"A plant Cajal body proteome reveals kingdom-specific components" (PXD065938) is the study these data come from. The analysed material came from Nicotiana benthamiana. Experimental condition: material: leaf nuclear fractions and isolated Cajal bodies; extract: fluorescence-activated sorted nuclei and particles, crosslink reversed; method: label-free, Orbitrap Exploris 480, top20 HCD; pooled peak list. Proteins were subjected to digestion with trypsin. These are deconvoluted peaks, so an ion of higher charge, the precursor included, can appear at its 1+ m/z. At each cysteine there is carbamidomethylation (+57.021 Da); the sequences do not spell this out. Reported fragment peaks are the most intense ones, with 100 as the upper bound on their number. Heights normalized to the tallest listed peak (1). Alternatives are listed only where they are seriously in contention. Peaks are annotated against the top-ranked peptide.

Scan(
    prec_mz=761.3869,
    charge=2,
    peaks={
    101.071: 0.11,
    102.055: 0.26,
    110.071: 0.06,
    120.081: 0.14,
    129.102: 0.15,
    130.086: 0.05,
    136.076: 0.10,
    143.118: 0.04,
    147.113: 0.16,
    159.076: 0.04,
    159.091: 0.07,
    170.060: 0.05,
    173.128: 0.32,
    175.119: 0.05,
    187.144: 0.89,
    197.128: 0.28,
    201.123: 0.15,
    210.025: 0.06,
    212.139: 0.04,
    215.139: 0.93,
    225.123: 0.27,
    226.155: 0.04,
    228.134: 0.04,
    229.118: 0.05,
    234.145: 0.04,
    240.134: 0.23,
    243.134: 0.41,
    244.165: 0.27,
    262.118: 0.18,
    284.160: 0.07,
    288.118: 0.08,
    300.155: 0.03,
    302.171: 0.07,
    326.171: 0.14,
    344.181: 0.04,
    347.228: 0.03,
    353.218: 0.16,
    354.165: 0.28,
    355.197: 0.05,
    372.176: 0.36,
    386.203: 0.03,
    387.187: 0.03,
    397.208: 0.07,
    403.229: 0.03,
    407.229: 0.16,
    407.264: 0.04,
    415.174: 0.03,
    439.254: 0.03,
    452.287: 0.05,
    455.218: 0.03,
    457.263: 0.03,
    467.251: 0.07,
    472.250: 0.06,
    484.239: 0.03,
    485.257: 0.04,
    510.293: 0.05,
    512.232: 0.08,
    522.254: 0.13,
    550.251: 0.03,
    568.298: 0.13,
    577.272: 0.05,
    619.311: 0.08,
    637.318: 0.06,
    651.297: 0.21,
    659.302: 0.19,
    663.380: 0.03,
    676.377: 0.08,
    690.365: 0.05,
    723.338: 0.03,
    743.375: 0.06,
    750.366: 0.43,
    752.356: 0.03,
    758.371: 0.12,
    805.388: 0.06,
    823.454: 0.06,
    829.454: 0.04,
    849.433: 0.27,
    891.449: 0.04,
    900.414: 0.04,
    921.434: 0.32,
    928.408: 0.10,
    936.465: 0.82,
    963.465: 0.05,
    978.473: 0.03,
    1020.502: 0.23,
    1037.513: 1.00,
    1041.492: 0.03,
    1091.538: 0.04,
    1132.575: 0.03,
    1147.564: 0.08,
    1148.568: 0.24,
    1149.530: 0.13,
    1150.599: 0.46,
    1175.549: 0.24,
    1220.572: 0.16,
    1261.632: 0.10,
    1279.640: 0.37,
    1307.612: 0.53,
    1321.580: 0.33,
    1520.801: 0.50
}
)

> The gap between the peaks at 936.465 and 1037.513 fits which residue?
The match is threonine (T): gap 101.048, residue mass 101.048.

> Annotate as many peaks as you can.
y1 +K = 147.113 | y2 +P = 244.165 | y3 +Y = 407.229 | y4 +D = 522.254 | y5 +E = 651.297 | y6 +V = 750.366 | y7 +V = 849.433 | y8 +S = 936.465 | y9 +T = 1037.513 | y10 +L = 1150.599 | y11 +E = 1279.640 | b2 +EL = 243.134 | b3 +E = 372.176 | b4 +L = 485.257 | y1-18 = 129.102 | y1-17 = 130.086 | y2-18 = 226.155 | y11-18 = 1261.632 | b2-18 = 225.123 | b3-18 = 354.165 | b4-18 = 467.251 | b5-18 = 568.298 | a1 = 102.055 | a2 = 215.139 | a3 = 344.181 | a4 = 457.263 | int(VE-28) = 201.123 | int(VE) = 229.118 | int(LTS-18) = 284.160 | int(LTS) = 302.171 | imm. Y = 136.076

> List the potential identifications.
ELELTSVVEDYPK
Reliability: 0.99
Close rivals: none

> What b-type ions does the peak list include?
b2, b3 and b4.